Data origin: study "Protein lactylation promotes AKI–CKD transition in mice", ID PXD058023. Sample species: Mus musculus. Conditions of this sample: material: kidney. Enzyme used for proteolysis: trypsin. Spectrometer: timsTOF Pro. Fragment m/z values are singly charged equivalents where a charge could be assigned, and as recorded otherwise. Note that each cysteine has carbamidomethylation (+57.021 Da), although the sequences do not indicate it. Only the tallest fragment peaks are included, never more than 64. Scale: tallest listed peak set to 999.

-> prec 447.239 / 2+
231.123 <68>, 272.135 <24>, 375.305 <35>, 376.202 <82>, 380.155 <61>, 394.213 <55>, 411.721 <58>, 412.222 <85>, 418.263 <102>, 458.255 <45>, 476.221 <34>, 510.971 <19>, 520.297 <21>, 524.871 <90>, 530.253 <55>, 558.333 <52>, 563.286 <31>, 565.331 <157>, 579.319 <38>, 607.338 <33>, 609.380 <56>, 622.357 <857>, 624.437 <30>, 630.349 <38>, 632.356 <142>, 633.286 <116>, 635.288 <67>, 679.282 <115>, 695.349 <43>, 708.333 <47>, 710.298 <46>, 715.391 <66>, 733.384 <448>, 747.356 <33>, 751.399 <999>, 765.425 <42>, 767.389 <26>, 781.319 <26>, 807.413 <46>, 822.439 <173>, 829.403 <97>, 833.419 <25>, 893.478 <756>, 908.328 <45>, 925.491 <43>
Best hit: AAEGFKGK(+86.04)
Est. probability: 50%
Alternative assignments: AAEGFK(+86.04)GK (35%)
Species: Mus musculus | Measured neutral mass: 892.463 Da
Fragment annotation under the best match:
231.123 <68> = n/a, 272.135 <24> = n/a, 375.305 <35> = n/a, 376.202 <82> = y6(2+), 380.155 <61> = n/a, 394.213 <55> = n/a, 411.721 <58> = y7(2+), 412.222 <85> = n/a, 418.263 <102> = y3, 458.255 <45> = n/a, 476.221 <34> = b5, 510.971 <19> = n/a, 520.297 <21> = n/a, 524.871 <90> = n/a, 530.253 <55> = n/a, 558.333 <52> = n/a, 563.286 <31> = n/a, 565.331 <157> = y4, 579.319 <38> = n/a, 607.338 <33> = n/a, 609.380 <56> = n/a, 622.357 <857> = y5, 624.437 <30> = n/a, 630.349 <38> = n/a, 632.356 <142> = n/a, 633.286 <116> = n/a, 635.288 <67> = n/a, 679.282 <115> = n/a, 695.349 <43> = n/a, 708.333 <47> = n/a, 710.298 <46> = n/a, 715.391 <66> = n/a, 733.384 <448> = y6-18, 747.356 <33> = n/a, 751.399 <999> = y6, 765.425 <42> = n/a, 767.389 <26> = n/a, 781.319 <26> = n/a, 807.413 <46> = n/a, 822.439 <173> = y7, 829.403 <97> = n/a, 833.419 <25> = n/a, 893.478 <756> = parent, 908.328 <45> = n/a, 925.491 <43> = n/a